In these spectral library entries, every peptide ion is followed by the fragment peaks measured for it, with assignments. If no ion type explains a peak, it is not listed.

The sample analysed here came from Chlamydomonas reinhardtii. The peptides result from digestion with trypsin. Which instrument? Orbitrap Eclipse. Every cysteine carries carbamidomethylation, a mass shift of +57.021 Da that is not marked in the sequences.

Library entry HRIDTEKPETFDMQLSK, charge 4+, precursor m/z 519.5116
216.135 (19) "y2-H2O"
234.145 (78) "y2"
261.643 (77) "b4++"
294.168 (17) "b2"
347.229 (47) "y3"
375.134 (18) "int(DMQ)"
376.689 (18) "b6++"
403.208 (15) "b10+++"
458.261 (27) "y4-NH3"
475.288 (34) "y4"
490.573 (35) "b12+++"
522.279 (26) "b4"
553.784 (16) "b9++"
604.308 (26) "b10++"
606.329 (58) "y5"
721.356 (100) "y6"
726.852 (26) "y12++"
735.355 (53) "b12++"
752.369 (47) "b6"
868.424 (37) "y7"
869.427 (39) "y7 isotope"
880.465 (31) "b7"
881.467 (32) "b7 isotope"
969.472 (19) "y8"
Confidence: almost certain

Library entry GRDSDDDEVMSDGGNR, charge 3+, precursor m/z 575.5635
175.119 (2) "y1"
219.080 (2) "int(MS)"
245.077 (3) "int(DE)"
303.135 (4) "y6++"
346.183 (3) "y3"
368.656 (17) "y7++"
381.139 (5) "b7++"
386.178 (2) "y4-NH3"
403.205 (37) "y4"
418.190 (3) "y8++"
436.655 (4) "b8-H2O++"
445.659 (14) "b8++"
486.188 (3) "b9-H2O++"
495.194 (17) "b9++"
518.232 (30) "y5"
531.215 (5) "b5"
560.714 (5) "b10++"
569.560 (4) "precursor-H2O+++"
569.894 (6) "precursor-H2O+++ isotope"
587.253 (4) "y6-H2O"
595.224 (3) "b11-H2O++"
604.229 (3) "b11++"
604.733 (3) "b11++ isotope"
605.264 (95) "y6"
646.243 (9) "b6"
661.744 (2) "b12++"
718.294 (6) "y7-H2O"
736.304 (80) "y7"
761.269 (24) "b7"
835.372 (9) "y8"
862.317 (6) "a8"
890.312 (100) "b8"
961.385 (8) "a9"
971.374 (3) "b9-H2O"
989.380 (66) "b9"
1120.420 (5) "b10"
Confidence: almost certain